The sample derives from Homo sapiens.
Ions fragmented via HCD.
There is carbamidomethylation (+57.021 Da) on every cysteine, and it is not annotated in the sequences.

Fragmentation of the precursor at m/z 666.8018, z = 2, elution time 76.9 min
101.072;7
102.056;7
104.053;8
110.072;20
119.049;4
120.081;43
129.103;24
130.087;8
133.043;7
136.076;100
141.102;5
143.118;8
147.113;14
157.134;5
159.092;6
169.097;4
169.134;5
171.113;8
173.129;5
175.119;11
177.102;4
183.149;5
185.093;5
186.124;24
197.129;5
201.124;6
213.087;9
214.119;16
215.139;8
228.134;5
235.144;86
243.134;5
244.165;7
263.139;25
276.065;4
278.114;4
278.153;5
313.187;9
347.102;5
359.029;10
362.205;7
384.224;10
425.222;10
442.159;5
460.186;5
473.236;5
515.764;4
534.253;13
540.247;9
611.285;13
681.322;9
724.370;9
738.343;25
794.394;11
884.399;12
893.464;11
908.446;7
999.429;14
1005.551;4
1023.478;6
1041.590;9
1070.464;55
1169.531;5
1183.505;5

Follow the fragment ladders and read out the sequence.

Given a precursor m/z of 666.8018 and a charge of 2+, the neutral mass equals 1331.589 Da.

The y series is read from the C-terminus and starts from water plus a proton (19.018):
y1 147.113: +128.095 = K
y2 278.153: +131.040 = M
y3 425.222: +147.069 = F
y4 540.247: +115.025 = D
y5 611.285: +71.038 = A
y6 724.370: +113.085 = L/I
y7 884.399: +160.029 = C(+57.02)
y8 999.429: +115.030 = D
y9 1070.464: +71.035 = A
y10 1169.531: +99.067 = V
Difference between MH+ and the last y ion: 163.07 = Y

The matching sequence is YVADCLADFMK, which has a calculated mass of 1331.589 Da. These steps cannot tell L from I.

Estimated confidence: confident, 99%
Explained peaks: 104.053 (Imm-M), 120.081 (Imm-F), 129.103 (y1-H2O), 130.087 (y1-NH3), 133.043 (Imm-C(cam)), 136.076 (Imm-Y), 143.118 (int. VA-CO), 147.113 (y1), 171.113 (int. VA), 235.144 (a2), 263.139 (b2), 276.065 (int. DC), 278.153 (y2), 347.102 (int. ADC), 425.222 (y3), 460.186 (int. ADCL), 540.247 (y4), 611.285 (y5), 724.370 (y6), 884.399 (y7), 999.429 (y8), 1070.464 (y9), 1169.531 (y10)
Looks chimeric with: NVVAVGAGFCDGLGFGDNTK/3 at m/z 666.65, with 214.119 (b2), 313.187 (b3), 362.205 (y3), 384.224 (b4), 534.253 (y5), 681.322 (y6), 738.343 (y7), 908.446 (y9), 1023.478 (y10), 1183.505 (y11)